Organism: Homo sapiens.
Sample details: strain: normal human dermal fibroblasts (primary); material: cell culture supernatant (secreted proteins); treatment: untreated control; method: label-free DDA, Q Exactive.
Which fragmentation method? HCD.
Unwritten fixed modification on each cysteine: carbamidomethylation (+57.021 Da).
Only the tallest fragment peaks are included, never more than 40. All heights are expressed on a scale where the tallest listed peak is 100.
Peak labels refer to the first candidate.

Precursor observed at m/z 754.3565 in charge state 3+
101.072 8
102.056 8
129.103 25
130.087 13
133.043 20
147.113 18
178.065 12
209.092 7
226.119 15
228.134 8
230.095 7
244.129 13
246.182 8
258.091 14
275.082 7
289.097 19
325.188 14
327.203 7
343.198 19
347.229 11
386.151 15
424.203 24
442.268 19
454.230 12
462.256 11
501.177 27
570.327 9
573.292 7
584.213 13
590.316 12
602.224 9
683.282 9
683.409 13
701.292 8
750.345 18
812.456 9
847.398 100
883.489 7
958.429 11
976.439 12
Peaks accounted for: 590.316 y5; 750.345 y6; 847.398 y7; 424.203 y7++; 976.439 y8; 228.134 y2-H2O; 573.292 y5-NH3; 958.429 y8-H2O; 102.056 a1; 101.072 immonium Q; 133.043 immonium C(cam)
Proposed sequence: EKVAQLEAQCQEPCKDTVQ
ID confidence: possible, 60%
Alternatives: something unlisted, possible, 40%
Precursor neutral mass: 2260.048 Da